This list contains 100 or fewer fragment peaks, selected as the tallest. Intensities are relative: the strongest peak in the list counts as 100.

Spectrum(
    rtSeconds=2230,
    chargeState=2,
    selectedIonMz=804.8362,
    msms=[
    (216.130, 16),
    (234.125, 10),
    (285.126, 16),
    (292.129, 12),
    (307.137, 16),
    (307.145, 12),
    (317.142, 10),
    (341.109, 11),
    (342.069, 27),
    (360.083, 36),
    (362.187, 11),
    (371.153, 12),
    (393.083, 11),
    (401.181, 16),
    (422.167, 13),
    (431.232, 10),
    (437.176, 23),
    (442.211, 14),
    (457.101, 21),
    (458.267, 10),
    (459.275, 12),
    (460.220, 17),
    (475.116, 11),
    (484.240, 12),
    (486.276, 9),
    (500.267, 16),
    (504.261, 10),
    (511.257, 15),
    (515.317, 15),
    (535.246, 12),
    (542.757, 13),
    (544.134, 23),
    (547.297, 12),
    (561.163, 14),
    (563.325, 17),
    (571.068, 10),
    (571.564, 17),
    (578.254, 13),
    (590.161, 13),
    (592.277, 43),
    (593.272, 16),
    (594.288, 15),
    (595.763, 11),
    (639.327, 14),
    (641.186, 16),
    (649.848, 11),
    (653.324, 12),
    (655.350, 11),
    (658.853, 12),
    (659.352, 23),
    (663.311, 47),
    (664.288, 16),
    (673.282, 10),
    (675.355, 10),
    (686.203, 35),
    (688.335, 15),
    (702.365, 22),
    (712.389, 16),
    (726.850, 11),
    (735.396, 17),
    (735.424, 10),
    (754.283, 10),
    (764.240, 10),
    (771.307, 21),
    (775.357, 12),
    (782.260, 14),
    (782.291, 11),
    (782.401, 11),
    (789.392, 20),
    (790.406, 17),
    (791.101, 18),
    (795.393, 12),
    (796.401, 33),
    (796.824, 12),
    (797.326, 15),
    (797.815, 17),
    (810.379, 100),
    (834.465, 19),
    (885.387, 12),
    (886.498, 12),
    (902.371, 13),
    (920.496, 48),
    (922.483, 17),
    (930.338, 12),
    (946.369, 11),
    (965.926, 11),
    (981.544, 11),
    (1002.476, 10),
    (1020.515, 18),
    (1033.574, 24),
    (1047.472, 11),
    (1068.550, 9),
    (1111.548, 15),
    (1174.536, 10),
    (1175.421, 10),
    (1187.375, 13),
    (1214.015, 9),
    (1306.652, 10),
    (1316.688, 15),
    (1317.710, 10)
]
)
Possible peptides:
  C[Pyro-carbamidomethyl]SEDNPLFAGIDC[Carbamidomethyl]K [70%]
  other [30%]
Labelled peaks:
| m/z | ion |
|---|---|
| 810.379 | y7 |
| 663.311 | y6 |
| 592.277 | y5 |
| 360.083 | b3 |
| 686.203 | b6 |
| 342.069 | b3-18 |
| 457.101 | b4-18 |
| 1020.515 | y9 |
| 782.260 | b7-17 |
| 422.167 | y3 |
| 307.145 | y2 |
| 535.246 | y4 |
| 475.116 | b4 |
| 946.369 | b8 |

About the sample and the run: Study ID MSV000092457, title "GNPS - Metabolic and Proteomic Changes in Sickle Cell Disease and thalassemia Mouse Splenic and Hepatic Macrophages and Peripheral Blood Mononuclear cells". The sample material stems from Mus musculus. Sample details: material: spleen macrophages; health: beta-thalassemia; genotype: Hbbth3/+ (heterozygous beta1/beta2 globin deletion). Proteins were digested with trypsin. Acquisition was done on timsTOF Pro 2.